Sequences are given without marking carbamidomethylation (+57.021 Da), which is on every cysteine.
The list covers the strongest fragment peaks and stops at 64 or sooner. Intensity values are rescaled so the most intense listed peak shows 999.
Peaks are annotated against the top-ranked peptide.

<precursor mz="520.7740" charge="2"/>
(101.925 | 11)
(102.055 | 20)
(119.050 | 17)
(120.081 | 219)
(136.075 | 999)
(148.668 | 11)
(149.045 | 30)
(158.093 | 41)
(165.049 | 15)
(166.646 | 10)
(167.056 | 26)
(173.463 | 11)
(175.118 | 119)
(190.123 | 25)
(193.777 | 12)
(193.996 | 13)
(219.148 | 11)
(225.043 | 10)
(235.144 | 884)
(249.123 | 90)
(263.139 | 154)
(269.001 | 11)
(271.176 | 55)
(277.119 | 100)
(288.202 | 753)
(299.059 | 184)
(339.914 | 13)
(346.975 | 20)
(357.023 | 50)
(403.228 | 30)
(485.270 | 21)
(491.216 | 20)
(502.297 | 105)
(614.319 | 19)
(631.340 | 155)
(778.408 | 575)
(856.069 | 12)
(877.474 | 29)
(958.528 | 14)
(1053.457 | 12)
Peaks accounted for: y1 +R at 175.118, y2 +I at 288.202, y3 +D at 403.228, y4 +V at 502.297, y5 +E at 631.340, y6 +F at 778.408, y7 +V at 877.474, b2 +YV at 263.139, y1-NH3 at 158.093, y2-NH3 at 271.176, y4-NH3 at 485.270, y5-NH3 at 614.319, a2 at 235.144, int. FE-CO at 249.123, int. FE at 277.119, int. FEVD at 491.216, immonium E at 102.055, immonium F at 120.081, immonium Y at 136.075
Matches:
#1 YVFEVDIR | 99%
Modified residues: none
Elemental formula: C49H73N11O14
Calculated monoisotopic mass: 1039.5338 Da
Intensity explained: 89%
Cleavages seen: 7 of 7
Precursor neutral mass: 1039.533 Da

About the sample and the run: The protease here was trypsin. Spectra were acquired on Q Exactive. Note that fragments of known charge are reported as if singly charged.